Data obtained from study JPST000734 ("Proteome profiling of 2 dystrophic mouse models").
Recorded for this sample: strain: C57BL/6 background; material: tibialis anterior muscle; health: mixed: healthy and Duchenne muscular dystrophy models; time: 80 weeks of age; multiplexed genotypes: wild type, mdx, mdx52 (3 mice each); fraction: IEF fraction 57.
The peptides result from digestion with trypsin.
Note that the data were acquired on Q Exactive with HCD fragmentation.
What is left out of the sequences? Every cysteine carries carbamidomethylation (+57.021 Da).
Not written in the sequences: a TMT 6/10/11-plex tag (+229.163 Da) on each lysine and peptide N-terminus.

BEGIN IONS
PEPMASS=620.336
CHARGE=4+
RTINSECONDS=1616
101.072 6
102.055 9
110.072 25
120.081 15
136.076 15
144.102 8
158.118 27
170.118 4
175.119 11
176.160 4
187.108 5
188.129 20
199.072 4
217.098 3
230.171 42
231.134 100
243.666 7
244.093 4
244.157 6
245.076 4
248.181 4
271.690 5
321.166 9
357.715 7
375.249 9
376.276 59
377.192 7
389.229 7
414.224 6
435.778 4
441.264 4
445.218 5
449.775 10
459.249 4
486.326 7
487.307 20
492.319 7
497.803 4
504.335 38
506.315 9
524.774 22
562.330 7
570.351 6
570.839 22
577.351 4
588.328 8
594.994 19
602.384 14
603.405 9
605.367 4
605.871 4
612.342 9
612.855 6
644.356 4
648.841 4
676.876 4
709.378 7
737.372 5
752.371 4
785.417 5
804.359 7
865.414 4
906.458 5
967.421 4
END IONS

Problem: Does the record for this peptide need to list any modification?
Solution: Yes. Modification(s): oxidation on M9.

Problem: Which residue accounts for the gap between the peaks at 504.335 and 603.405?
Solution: Peak-to-peak difference 99.070; matches valine (V), residue mass 99.068.

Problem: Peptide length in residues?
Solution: The peptide is 17 residues long.

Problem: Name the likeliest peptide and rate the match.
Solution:
1. RRGDALIEM(ox)ESEQDVQK	probable, 90%

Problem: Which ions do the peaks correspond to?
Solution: [(101.072, "Q immonium"), (102.055, "E immonium"), (230.171, "whole tag"), (244.093, "internal-GDA"), (244.157, "y2-NH3++"), (271.690, "b2++"), (357.715, "b4++"), (376.276, "y1+"), (441.264, "b6-NH3++"), (449.775, "b6++"), (486.326, "y2-H2O+"), (487.307, "y2-NH3+"), (497.803, "b7-NH3++"), (504.335, "y2+"), (506.315, "b7++"), (562.330, "b8-NH3++"), (570.839, "b8++"), (603.405, "y3+"), (644.356, "b9++")]